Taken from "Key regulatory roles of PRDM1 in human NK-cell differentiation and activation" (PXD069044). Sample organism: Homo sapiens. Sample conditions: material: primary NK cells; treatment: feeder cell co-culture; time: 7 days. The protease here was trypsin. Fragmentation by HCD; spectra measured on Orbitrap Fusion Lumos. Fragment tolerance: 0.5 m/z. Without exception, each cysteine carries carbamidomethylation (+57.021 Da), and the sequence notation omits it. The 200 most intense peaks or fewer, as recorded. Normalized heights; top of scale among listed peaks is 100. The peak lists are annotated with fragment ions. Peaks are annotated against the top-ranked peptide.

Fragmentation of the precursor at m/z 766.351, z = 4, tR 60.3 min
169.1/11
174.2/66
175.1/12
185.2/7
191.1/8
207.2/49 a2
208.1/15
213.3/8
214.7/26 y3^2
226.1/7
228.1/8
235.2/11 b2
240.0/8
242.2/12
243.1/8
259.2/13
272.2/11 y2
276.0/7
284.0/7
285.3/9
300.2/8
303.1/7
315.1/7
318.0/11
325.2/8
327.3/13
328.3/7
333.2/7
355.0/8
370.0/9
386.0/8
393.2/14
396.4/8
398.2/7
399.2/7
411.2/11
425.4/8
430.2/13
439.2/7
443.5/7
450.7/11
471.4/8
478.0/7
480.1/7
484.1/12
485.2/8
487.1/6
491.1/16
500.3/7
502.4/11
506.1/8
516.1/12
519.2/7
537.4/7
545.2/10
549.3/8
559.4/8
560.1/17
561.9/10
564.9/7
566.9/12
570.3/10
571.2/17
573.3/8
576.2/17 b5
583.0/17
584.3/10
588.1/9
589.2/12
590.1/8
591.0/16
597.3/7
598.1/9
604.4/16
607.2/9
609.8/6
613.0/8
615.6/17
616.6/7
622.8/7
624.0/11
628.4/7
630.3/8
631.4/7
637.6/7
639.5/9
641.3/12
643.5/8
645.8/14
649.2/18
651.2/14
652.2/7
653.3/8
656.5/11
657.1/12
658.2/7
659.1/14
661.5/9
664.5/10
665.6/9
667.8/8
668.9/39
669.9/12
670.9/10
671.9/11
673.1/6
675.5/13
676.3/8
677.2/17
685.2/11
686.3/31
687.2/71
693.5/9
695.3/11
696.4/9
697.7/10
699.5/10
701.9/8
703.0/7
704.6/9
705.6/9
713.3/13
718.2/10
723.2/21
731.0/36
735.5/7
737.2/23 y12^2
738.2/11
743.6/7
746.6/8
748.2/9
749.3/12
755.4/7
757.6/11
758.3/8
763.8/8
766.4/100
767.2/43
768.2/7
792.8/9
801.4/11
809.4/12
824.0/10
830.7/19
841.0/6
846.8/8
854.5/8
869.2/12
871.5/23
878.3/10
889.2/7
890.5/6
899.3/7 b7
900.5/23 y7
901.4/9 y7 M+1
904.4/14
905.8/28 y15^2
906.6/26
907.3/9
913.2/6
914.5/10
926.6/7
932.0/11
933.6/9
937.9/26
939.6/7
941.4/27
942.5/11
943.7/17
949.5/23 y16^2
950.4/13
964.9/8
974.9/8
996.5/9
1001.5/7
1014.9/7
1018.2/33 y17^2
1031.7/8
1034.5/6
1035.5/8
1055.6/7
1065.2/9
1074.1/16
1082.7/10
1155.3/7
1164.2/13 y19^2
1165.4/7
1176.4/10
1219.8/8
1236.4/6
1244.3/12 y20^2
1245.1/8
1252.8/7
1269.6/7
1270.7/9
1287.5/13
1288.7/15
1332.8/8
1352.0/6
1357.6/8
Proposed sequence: SFQNVCYEHSPLQMNNVNDLEDRPR (firm)
Mods: only the fixed ones
Chemical formula: C128H196N40O44S2
Calculated monoisotopic mass: 3061.3771 Da
Share of listed intensity explained: 12%
Backbone bonds with an ion: 11 of 24
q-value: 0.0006
Organism: Homo sapiens
Neutral mass: 3061.375 Da